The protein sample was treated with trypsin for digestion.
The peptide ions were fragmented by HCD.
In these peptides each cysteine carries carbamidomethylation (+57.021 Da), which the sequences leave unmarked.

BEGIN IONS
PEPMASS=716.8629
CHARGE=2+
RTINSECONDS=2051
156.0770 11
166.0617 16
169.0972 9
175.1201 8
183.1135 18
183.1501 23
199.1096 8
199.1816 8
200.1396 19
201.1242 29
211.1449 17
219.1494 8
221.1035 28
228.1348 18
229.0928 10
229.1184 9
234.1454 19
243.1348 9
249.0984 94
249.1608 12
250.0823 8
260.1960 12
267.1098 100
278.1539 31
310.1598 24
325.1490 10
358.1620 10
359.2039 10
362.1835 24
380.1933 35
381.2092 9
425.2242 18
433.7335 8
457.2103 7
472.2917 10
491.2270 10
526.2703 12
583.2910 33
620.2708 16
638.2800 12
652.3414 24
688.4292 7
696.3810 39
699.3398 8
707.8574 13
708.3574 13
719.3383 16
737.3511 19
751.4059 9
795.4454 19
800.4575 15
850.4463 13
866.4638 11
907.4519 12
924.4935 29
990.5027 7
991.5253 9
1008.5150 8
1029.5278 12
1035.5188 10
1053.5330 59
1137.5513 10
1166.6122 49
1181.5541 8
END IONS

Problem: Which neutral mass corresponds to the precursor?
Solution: The expression (m/z − 1.00728) × 2 evaluates to 1431.711 Da.

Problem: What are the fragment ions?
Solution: y2 +MK at 278.1539; y3 +F at 425.2242; y4 +T at 526.2703; y5 +G at 583.2910; y6 +L at 696.3810; y7 +V at 795.4454; y8 +E at 924.4935; y9 +E at 1053.5330; y10 +L at 1166.6122; y11++ +H at 652.3414; b2 +EH at 267.1098; b3 +L at 380.1933; b5 +EE at 638.2800; b6 +V at 737.3511; b7 +L at 850.4463; b8 +G at 907.4519; b9 +T at 1008.5150; y9-H2O at 1035.5188; b2-H2O at 249.0984; b3-H2O at 362.1835; b4-H2O at 491.2270; b5-H2O at 620.2708; b6-H2O at 719.3383; b9-H2O at 990.5027; b10-H2O at 1137.5513; precursor-H2O++ at 707.8574; precursor-NH3++ at 708.3574; int. EV-CO at 201.1242; int. EV at 229.1184; int. LE at 243.1348; int. EEV at 358.1620

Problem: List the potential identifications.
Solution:
  EHLEEVLGTFMK (prob. 0.99)

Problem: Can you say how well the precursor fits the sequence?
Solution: Theory gives m/z 716.8607; the error is then +3.1 ppm.

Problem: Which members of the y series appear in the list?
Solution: y2, y3, y4, y5, y6, y7, y8, y9, y10 and y11.

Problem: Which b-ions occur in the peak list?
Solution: b2, b3, b5, b6, b7, b8 and b9.